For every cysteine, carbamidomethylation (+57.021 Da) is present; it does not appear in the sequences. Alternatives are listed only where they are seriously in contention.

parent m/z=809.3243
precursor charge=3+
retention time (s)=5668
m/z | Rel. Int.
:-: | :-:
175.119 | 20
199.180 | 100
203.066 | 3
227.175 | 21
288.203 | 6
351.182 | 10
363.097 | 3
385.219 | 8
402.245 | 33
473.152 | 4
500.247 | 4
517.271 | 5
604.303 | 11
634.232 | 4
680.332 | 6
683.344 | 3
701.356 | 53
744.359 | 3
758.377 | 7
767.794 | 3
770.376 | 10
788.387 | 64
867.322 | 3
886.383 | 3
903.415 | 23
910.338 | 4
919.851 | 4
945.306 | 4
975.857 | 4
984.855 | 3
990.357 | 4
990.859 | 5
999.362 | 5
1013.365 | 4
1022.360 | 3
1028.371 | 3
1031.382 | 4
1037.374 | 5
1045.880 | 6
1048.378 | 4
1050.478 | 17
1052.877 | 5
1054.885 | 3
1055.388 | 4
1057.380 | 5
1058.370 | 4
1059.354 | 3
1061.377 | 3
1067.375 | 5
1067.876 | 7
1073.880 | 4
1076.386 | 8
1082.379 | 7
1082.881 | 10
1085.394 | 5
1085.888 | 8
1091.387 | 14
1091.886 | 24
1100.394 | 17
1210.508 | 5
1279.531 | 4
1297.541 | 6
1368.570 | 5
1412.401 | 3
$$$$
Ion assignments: {"175.119": "y1+ +R", "288.203": "y2+ +L", "402.245": "y3+ +N", "517.271": "y4+ +D", "604.303": "y5+ +S", "701.356": "y6+ +P", "351.182": "y6++", "788.387": "y7+ +S", "903.415": "y8+ +D", "1050.478": "y9+ +F", "1210.508": "y10+ +C", "1297.541": "y11+ +S", "1368.570": "y12+ +A", "999.362": "y17++", "1100.394": "y19++ +SD", "227.175": "b2+ +LI", "1058.370": "b9+", "385.219": "y3-NH3+", "500.247": "y4-NH3+", "683.344": "y6-H2O+", "770.376": "y7-H2O+", "886.383": "y8-NH3+", "1279.531": "y11-H2O+", "867.322": "y15-NH3++", "910.338": "y16-H2O++", "990.357": "y17-H2O++", "1091.387": "y19-H2O++", "1091.886": "y19-NH3++", "199.180": "a2+", "203.066": "SD internal", "363.097": "SDC internal", "990.859": "y17-H2O++ iso1"}
Peptide: LISDCSSEIASCFDSPSDNLR, carrying an iron(III) ion in place of three protons (+52.911 Da) at an undetermined site
Reliability: fairly high, 90%

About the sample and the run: This one is from Arabidopsis thaliana. The proteins were cleaved with trypsin.